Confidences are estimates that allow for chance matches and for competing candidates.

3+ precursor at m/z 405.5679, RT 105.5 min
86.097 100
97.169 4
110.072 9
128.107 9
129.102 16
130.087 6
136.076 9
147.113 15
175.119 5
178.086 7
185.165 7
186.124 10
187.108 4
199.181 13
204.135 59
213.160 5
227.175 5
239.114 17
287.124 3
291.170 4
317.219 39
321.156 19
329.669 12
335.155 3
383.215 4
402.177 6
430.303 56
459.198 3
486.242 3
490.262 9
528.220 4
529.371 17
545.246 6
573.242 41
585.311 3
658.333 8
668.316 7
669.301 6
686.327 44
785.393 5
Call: THYGNIVILGK
Estimated probability: 0.99
Close rivals: n/a
Molecular formula: C56H91N15O15
Mass error: -0.0 ppm
Matched intensity: 87%
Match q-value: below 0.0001
Neutral mass: 1213.682 Da
Stretches of unproven order: T1-H2
Fragment annotation:
147.113,y1
204.135,y2
317.219,y3
430.303,y4
529.371,y5
239.114,b2
402.177,b3
459.198,b4
573.242,b5
287.124,b5(2+)
686.327,b6
785.393,b7
129.102,y1-H2O
130.087,y1-NH3
186.124,y2-H2O
187.108,y2-NH3
668.316,b6-H2O
669.301,b6-NH3
335.155,b6-NH3(2+)
545.246,a5
658.333,a6
185.165,internal-IV-CO
199.181,internal-IL-CO
213.160,internal-IV
227.175,internal-IL
86.097,imm. L/I
110.072,imm. H
136.076,imm. Y

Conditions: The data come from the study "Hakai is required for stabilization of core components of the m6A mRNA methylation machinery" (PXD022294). The specimen is from Drosophila melanogaster. The sample: strain: S2R+; material: cells; genotype: control knockdown (lacZ dsRNA). Digest: trypsin. Instrument used: Q Exactive Plus. Fragmentation used: HCD.